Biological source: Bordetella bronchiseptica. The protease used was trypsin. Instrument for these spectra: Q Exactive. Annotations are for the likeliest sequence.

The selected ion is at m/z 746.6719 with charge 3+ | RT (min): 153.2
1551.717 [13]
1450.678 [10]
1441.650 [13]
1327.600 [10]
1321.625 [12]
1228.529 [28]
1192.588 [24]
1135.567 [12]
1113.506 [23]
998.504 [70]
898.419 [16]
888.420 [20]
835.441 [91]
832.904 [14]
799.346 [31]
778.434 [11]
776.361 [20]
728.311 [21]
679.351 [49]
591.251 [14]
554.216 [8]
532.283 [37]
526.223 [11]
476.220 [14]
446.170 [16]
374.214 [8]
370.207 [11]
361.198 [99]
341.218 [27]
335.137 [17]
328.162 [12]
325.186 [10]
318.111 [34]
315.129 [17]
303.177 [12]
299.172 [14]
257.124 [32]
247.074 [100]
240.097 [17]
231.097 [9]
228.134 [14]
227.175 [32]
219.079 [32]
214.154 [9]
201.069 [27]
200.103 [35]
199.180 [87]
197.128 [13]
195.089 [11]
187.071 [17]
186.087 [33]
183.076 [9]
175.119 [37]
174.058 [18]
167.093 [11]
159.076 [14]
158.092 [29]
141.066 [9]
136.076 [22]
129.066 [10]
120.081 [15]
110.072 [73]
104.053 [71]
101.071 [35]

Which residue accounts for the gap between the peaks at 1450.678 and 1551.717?
The step is 101.039; threonine (T) has residue mass 101.048 and matches it.

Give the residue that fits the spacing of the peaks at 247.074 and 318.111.
The distance between the peaks is 71.037, which fits the residue mass of alanine (A), 71.037.

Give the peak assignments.
247.074 b2
835.441 y9
110.072 H immonium
104.053 M immonium
998.504 y10
679.351 y7
532.283 y6
175.119 y1
200.103 AQ internal
101.071 Q immonium
318.111 b3
219.079 a2
257.124 QQ internal
158.092 y1-17
1192.588 y12
136.076 Y immonium
776.361 y15(2+)
888.420 y17-17(2+)
187.071 DA internal
315.129 DAQ internal
446.170 b4
120.081 F immonium
159.076 GT internal
832.904 y16(2+)
1551.717 y15
1321.625 y13
1135.567 y11
303.177 y3
328.162 AQQ internal
195.089 GH internal
167.093 GH-28 internal
370.207 QQL internal
1450.678 y14
129.066 AG internal
231.097 TE internal
141.066 GT-18 internal
374.214 y4

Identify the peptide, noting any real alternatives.
MDAQQLTEEGHYGVFGTAGAR
Chance of being right: 0.90
Runners-up: none found
Likely also present: LINAAGSGLNVDSQVAHDDWR/3 at m/z 746.70, with b2 227.175, b3 341.218, y2 361.198, y4 591.251, y5 728.311, y6 799.346, y7 898.419, y9 1113.506, y10 1228.529, y11 1327.600, y12 1441.650